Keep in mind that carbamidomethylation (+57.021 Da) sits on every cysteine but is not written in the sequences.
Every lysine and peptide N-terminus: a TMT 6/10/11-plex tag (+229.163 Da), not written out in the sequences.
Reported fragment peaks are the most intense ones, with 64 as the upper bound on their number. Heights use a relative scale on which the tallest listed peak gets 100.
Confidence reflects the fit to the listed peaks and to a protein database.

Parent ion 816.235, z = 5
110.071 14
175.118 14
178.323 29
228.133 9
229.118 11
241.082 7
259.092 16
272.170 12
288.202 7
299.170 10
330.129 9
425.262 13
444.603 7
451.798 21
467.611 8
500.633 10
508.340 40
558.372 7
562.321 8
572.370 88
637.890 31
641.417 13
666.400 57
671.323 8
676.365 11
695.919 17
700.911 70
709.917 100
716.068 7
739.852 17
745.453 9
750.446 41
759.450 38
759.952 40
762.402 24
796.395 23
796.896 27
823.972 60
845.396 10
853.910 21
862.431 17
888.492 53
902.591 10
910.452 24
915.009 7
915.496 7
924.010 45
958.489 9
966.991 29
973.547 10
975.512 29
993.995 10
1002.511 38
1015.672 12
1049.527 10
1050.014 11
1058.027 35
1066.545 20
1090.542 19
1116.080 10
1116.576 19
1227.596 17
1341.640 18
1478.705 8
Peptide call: KMALIQMGSVEEAVQALIDLHNHDLGENHHLR
Assignment confidence: 99%
Close rivals: none in contention
Mods: only the fixed ones | Formula: C171[13C]8H292N50[15N]2O52S2 | Theoretical neutral mass: 4076.1454 Da | Intensity explained: 88% | Source protein: Polypyrimidine tract-binding protein 1 (PTBP1, P26599) | Protein positions: 518-549 | Taxon: Homo sapiens | Neutral mass: 4076.139 Da | Residues the ladder does not order: K1-L4, G26-E27
Ion assignments: 709.92 -> b9++; 572.37 -> b6++; 700.91 -> b9-H2O++; 823.97 -> b11++; 666.40 -> b8++; 888.49 -> b12++; 924.01 -> b13++; 750.45 -> b10-H2O++; 508.34 -> b5++; 759.95 -> b10++ isotope; 1002.51 -> y17++; 759.45 -> b10++; 1058.03 -> y18-NH3++; 637.89 -> b7++; 975.51 -> y8; 966.99 -> y16++; 796.90 -> y13++ isotope; 910.45 -> y15++; 796.40 -> y13++; 451.80 -> b4++; 853.91 -> y14++; 1066.55 -> y18++; 1090.54 -> y9; 1116.58 -> y19++ isotope; 1341.64 -> y11; 1227.60 -> y10; 862.43 -> y7; 739.85 -> y12++; 259.09 -> int EE; 175.12 -> y1; 110.07 -> immonium H; 425.26 -> y3; 1015.67 -> b5; 229.12 -> int VE; 676.37 -> y5; 1116.08 -> y19++; 845.40 -> y7-NH3; 994.00 -> y17-NH3++; 973.55 -> b14++; 299.17 -> int AVQ; 902.59 -> b4; 958.49 -> y8-NH3; 228.13 -> int VQ; 330.13 -> int EEA; 1478.71 -> y12; 562.32 -> y4; 671.32 -> y11++; 915.01 -> b13-H2O++; 241.08 -> int EE-H2O; 915.50 -> b13-NH3++; 288.20 -> y2

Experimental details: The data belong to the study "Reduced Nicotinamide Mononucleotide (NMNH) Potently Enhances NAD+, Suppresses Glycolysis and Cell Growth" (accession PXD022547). This sample is of Homo sapiens origin. Conditions of this sample: material: cultured cells. Digested with trypsin. Recorded with HCD fragmentation (instrument: Orbitrap Fusion Lumos).